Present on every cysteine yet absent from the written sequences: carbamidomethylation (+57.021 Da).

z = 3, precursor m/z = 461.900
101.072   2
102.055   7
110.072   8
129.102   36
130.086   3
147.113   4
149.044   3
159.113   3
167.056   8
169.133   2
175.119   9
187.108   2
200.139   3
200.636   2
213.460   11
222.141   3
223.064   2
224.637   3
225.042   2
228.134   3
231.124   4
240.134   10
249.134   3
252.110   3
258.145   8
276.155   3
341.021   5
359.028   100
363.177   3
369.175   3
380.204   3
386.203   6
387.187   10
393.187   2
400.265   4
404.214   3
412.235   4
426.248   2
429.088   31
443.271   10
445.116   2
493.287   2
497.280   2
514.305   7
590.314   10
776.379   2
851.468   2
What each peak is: imm Q at 101.072, imm E at 102.055, imm H at 110.072, y1-H2O+ at 129.102, y1-NH3+ at 130.086, y1+ at 147.113, b2-NH3+ at 249.134, y2-H2O+ at 258.145, y2+ at 276.155, b3-NH3+ at 363.177, b3+ at 380.204, y3-H2O+ at 386.203, y3-NH3+ at 387.187, y3+ at 404.214, b4+ at 493.287, y5+ at 590.314, y7+ at 776.379
Peptide call: KHNLDGESVQEK
Conf.: confident, 99%
Mods: none
Monoisotopic mass: 1382.6790 Da
Share of listed intensity explained: 32%
Cleavages seen: 7 of 11
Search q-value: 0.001
Residues whose order the peaks leave open: K1-N3, G6-E7, S8-V9

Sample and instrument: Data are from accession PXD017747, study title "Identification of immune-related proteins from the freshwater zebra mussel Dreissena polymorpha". The sample was sourced from Dreissena polymorpha. Enzyme: trypsin. Spectra from Q Exactive HF.